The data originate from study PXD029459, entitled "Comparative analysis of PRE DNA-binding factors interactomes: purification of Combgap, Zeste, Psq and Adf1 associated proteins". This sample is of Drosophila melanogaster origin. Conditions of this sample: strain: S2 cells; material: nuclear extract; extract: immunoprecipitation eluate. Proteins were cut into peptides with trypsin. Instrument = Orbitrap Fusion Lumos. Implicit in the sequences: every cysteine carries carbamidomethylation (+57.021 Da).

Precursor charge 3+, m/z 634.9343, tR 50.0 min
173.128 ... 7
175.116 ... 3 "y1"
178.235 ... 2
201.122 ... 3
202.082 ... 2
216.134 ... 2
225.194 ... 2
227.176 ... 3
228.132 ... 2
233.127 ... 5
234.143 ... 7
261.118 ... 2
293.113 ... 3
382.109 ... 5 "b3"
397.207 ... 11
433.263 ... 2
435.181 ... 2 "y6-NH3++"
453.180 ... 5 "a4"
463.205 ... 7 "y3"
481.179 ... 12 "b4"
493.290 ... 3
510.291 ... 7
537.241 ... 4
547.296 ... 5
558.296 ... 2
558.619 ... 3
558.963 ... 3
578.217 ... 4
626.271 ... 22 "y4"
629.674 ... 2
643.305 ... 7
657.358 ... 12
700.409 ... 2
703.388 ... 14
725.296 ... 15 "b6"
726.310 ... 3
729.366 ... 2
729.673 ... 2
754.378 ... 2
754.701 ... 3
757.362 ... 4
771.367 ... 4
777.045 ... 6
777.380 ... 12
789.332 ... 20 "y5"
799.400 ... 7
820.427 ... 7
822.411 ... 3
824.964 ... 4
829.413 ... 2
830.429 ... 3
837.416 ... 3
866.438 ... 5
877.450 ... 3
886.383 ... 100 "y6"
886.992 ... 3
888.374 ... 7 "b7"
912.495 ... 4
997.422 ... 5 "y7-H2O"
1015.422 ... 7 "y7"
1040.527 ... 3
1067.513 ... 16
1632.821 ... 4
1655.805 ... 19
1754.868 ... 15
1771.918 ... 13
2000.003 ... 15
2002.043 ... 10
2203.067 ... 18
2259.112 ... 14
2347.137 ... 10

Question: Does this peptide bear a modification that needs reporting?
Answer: Reportable modification: yes; oxidation on M1 and oxidation on M3.

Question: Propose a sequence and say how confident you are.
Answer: {"M(+15.99)SM(+15.99)VPFYEPYYCQR": "99%"}

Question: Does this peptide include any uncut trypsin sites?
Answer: Zero missed sites.